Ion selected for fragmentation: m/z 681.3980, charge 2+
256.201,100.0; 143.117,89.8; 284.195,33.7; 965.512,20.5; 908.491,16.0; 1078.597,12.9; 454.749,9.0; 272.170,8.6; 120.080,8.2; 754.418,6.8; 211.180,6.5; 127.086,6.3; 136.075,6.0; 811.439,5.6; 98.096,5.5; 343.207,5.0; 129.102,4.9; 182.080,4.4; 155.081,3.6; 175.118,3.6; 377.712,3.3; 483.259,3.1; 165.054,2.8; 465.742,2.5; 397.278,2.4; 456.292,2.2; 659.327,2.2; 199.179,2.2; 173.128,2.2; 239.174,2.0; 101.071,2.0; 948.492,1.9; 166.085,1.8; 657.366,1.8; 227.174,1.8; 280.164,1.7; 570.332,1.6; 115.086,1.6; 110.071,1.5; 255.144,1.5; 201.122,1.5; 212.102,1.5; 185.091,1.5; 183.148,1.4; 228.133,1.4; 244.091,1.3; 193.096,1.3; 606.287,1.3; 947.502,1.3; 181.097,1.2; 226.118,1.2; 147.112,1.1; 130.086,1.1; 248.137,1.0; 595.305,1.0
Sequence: [Carbamidomethyl]-LLLGPGPSNLAPR (70%)
Measured neutral mass: 1360.781 Da
Annotation: 127.086 [int. GP-CO]; 143.117 [a1+]; 155.081 [int. GP]; 175.118 [y1+]; 185.091 [int. PS]; 199.179 [int. LL-CO]; 212.102 [int. GPG]; 227.174 [int. LL]; 228.133 [int. NL]; 255.144 [y2-NH3+]; 256.201 [a2+]; 272.170 [y2+]; 284.195 [b2+]; 343.207 [y3+]; 377.712 [y7++]; 397.278 [b3+]; 454.749 [y9++]; 456.292 [y4+]; 483.259 [y10++]; 570.332 [y5+]; 657.366 [y6+]; 754.418 [y7+]; 811.439 [y8+]; 908.491 [y9+]; 947.502 [y10-H2O+]; 948.492 [y10-NH3+]; 965.512 [y10+]; 1078.597 [y11+]

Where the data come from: The peptides come from proteins digested with trypsin. The fragments were produced by HCD.